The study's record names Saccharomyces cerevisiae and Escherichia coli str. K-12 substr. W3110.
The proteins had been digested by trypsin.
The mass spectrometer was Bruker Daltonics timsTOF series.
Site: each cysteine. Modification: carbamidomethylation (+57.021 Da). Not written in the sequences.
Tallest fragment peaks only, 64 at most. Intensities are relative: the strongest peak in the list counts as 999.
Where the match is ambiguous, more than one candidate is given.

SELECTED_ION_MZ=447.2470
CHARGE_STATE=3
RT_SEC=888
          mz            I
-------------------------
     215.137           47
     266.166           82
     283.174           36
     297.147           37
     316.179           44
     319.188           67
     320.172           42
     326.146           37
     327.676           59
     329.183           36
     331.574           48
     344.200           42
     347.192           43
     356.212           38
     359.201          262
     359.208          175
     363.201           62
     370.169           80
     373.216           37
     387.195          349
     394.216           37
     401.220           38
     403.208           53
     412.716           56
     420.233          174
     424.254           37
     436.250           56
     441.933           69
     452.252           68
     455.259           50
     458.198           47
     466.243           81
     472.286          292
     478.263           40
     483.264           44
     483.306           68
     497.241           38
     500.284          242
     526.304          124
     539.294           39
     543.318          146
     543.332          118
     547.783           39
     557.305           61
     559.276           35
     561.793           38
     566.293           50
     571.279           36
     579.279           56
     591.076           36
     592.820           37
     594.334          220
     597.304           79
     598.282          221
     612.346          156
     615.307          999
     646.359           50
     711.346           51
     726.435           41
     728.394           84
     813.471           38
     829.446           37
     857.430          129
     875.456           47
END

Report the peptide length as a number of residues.
It contains 11 residues.

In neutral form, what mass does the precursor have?
M = (m/z − 1.00728) × 3 = 1338.719 Da.

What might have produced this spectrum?
RTELDIEKAHK (confidence 99%)

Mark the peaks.
329.183: int(EKA); 359.201: a3; 370.169: b3-NH3; 387.195: b3; 466.243: int(EKAH); 472.286: a4; 483.264: b4-NH3; 483.306: y4; 500.284: b4; 594.334: y5-H2O; 597.304: b5-H2O; 598.282: b5-NH3; 612.346: y5; 615.307: b5; 728.394: b6; 829.446: a7; 857.430: b7

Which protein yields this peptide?
Protein GrpE (grpE, Q7ABI1, Escherichia coli), residues 75 to 85.

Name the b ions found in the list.
b3, b4, b5, b6 and b7.